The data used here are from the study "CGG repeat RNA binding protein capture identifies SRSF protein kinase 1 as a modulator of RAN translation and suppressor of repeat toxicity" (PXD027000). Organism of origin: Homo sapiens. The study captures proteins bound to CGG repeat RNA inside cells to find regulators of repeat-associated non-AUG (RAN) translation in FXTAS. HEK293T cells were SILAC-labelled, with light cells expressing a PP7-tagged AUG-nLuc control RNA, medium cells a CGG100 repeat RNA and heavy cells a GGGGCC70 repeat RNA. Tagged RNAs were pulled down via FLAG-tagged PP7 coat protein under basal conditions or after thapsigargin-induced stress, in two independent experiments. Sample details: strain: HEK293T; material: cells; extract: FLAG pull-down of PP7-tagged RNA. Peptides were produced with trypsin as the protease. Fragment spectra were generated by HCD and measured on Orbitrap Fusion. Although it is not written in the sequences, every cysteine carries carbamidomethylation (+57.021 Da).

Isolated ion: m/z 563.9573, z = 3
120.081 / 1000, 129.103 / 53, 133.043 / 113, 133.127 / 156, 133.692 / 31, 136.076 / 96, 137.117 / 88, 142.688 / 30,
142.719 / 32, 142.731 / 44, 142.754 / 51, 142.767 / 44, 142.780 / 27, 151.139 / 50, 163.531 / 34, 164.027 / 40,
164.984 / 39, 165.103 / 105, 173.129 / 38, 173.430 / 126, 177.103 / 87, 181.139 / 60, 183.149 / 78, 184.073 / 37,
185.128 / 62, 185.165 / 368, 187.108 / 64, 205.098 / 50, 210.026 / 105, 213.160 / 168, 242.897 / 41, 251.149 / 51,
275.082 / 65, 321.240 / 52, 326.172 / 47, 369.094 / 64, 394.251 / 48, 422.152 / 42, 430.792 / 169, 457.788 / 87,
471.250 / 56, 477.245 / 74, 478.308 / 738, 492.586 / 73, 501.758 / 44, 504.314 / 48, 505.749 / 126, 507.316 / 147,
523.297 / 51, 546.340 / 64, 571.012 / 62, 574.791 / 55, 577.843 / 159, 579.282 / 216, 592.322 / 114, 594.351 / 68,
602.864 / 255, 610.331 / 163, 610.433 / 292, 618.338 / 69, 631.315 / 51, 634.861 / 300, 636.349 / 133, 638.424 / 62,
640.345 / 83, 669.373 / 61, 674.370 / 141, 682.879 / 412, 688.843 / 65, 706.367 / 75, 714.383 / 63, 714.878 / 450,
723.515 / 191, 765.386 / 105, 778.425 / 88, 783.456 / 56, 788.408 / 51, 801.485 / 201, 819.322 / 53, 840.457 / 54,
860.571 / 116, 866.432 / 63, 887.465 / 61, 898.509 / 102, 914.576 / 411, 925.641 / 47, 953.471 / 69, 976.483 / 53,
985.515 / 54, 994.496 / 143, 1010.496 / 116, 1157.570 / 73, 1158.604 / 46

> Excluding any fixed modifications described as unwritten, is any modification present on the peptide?
Yes, it bears oxidation on M7, a SILAC label on K10 and a heavy SILAC label on R14.

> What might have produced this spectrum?
GGFCNFM(+15.99)HLK(+4.03)PISR(+6.02), probability 99%

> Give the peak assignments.
120.08 [imm F], 478.31 [y4], 714.88 [y11 2+], 682.88 [y11-CH4SO 2+], 634.86 [y10 2+], 610.43 [y5], 602.86 [y10-CH4SO 2+], 723.52 [y6], 430.79 [y7 2+], 577.84 [y9 2+], 860.57 [y7], 133.04 [imm C(cam)], 706.37 [y11-NH3 2+], 181.14 [y1], 251.15 [y2-NH3], 788.41 [y12 2+], 504.31 [y8 2+], 422.15 [b4]